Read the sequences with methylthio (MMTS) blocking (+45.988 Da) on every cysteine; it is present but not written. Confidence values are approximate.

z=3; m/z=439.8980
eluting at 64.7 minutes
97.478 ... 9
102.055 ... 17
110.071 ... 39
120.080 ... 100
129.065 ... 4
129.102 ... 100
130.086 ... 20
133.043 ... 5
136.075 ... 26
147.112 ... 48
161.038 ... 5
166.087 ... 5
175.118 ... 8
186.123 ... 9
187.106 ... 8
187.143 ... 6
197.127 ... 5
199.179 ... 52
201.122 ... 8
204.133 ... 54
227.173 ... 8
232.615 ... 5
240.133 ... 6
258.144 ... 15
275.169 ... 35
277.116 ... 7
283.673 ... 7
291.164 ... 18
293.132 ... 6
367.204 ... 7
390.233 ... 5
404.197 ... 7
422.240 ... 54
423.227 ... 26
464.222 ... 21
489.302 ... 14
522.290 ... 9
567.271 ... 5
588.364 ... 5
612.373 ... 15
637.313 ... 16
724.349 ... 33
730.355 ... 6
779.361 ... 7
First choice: KTHNLSDVFEK (99%)
Molecular formula: C58H92N16O19
Monoisotopic mass: 1316.6725 Da
Explained intensity: 53%
Bond coverage: 6 of 10
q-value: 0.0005
Source protein: Histone acetyltransferase type B catalytic subunit (HAT1, Q12341)
Organism: Saccharomyces cerevisiae
Observed mass: 1316.672 Da
Residues the ladder does not order: K1-H3, N4-L5, F9-E10
Identified fragments:
y1-H2O: 129.102
imm. F: 120.080
y1: 147.112
imm. H: 110.071
y6: 724.349
y3: 423.227
b4-NH3: 464.222
y1-NH3: 130.086
imm. E: 102.055
y5: 637.313
y2-H2O: 258.144
y4: 522.290
b3: 367.204
b7-NH3: 779.361
b4-NH3++: 232.615

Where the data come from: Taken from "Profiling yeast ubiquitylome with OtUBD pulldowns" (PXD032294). The sample was obtained from Saccharomyces cerevisiae. Sample details: material: whole cell lysate, affinity pulldown eluate; medium: YPD; time: mid-exponential phase. The protein sample was treated with trypsin for digestion. The mass spectrometer was Q Exactive.